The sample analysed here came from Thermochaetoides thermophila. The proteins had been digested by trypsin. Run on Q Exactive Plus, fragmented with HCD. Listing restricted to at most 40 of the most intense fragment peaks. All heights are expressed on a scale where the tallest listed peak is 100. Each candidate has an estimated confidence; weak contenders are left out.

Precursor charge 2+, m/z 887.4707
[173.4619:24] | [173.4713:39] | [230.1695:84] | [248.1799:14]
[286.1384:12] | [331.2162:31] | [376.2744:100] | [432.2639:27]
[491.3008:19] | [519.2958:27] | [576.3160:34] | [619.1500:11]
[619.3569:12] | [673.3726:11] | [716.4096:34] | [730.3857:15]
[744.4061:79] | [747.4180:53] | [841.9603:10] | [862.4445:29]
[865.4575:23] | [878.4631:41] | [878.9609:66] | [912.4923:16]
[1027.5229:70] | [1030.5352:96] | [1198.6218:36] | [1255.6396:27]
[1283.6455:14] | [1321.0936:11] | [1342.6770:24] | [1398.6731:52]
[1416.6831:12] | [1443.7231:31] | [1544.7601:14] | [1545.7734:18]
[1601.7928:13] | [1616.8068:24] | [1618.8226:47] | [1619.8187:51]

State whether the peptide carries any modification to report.
Yes. Modification entry: a TMT 6/10/11-plex tag on the N-terminus and a TMT 6/10/11-plex tag on K13.

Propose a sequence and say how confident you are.
[TMT6plex]-TTSGPAPADQQDK[TMT6plex] (very strong, 99%)

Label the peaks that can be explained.
230.1695 whole tag | 331.2162 b_1 | 376.2744 y_1 | 432.2639 b_2 | 491.3008 y_2 | 519.2958 b_3 | 576.3160 b_4 | 619.3569 y_3 | 673.3726 b_5 | 716.4096 a_6 | 730.3857 y_4-17 | 744.4061 b_6 | 747.4180 y_4 | 862.4445 y_5 | 878.4631 precursor-18(2+) | 878.9609 precursor-17(2+) | 912.4923 b_8 | 1027.5229 b_9 | 1030.5352 y_7 | 1198.6218 y_9 | 1255.6396 y_10 | 1283.6455 b_11 | 1342.6770 y_11 | 1398.6731 b_12 | 1443.7231 y_12